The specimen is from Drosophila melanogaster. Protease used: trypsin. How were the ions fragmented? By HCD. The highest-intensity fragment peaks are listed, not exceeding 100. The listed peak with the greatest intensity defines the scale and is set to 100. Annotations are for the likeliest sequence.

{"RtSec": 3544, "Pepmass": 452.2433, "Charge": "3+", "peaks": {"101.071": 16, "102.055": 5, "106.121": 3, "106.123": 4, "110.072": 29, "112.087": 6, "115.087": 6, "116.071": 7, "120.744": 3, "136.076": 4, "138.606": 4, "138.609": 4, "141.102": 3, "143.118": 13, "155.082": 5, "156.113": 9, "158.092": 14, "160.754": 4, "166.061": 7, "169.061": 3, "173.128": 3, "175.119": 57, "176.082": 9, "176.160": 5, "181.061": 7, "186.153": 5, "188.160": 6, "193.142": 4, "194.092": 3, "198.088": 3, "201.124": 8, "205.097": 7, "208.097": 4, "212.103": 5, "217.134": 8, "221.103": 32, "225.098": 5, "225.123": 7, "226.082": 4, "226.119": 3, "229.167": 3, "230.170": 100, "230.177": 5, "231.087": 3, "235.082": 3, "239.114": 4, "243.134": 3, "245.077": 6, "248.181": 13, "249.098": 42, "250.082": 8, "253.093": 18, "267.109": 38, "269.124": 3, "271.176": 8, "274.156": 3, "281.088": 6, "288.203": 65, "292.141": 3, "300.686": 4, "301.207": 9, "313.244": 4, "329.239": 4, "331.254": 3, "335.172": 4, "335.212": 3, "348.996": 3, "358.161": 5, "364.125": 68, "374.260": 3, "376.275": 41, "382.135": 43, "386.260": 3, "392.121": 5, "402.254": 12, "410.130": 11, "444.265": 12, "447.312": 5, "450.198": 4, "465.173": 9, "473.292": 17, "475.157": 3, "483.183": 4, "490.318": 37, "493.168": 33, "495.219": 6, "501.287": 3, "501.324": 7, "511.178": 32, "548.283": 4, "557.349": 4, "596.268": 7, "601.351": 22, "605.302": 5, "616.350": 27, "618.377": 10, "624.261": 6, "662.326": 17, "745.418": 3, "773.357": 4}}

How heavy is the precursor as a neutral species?
First m/z − 1.00728, then × 3: 1353.708 Da.

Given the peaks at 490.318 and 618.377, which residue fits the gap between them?
The match is glutamine (Q): gap 128.059, residue mass 128.059.

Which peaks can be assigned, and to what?
376.275: y1, 490.318: y2, 618.377: y3, 267.109: b2, 382.135: b3, 511.178: b4, 624.261: b5, 473.292: y2-NH3, 601.351: y3-NH3, 249.098: b2-H2O, 364.125: b3-H2O, 493.168: b4-H2O, 102.055: a1, 239.114: a2, 483.183: a4, 596.268: a5, 358.161: int. DEL, 495.219: int. HDEL, 101.071: immonium Q, 110.072: immonium H, 230.170: tag ion

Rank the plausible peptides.
EHDELLQNK(tmt) (99%)

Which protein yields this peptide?
Nucleoprotein TPR (Mgtor, A1Z8P9), residues 450 to 458; number of other genes with the same peptide: 1.